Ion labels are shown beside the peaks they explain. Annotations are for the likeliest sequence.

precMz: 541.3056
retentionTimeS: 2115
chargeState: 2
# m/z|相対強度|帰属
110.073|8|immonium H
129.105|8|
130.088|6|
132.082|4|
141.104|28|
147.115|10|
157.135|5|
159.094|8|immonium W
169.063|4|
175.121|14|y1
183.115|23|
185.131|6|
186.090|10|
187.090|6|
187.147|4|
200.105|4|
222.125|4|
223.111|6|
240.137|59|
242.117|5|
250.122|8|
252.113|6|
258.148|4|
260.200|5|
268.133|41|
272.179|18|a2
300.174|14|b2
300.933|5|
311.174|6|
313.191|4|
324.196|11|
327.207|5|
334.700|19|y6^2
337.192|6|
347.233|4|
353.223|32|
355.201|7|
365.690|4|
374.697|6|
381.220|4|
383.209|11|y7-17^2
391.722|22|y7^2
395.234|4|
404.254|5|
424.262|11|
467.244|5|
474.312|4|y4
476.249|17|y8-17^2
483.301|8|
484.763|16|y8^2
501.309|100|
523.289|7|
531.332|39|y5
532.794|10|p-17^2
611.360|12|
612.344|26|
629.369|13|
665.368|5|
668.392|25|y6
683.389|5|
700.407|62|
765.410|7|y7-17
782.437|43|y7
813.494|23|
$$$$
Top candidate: LWNHGSVIR, near certain
Modifications: none; Explained intensity: 30%; Protein match: Decarboxylating 6-phosphogluconate dehydrogenase (gnd, A0AB35G114); Taxon: Leuconostoc gelidum; Measured neutral mass: 1080.597 Da; Order not shown by the fragments: S6-I8

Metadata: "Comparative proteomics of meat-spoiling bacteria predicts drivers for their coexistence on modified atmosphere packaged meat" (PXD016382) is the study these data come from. Recorded for this sample: material: bacterial cells; medium: meat simulation medium; time: exponential growth phase. Peptides were generated by digestion with trypsin. Spectra were acquired by HCD fragmentation; the instrument was Q Exactive HF-X.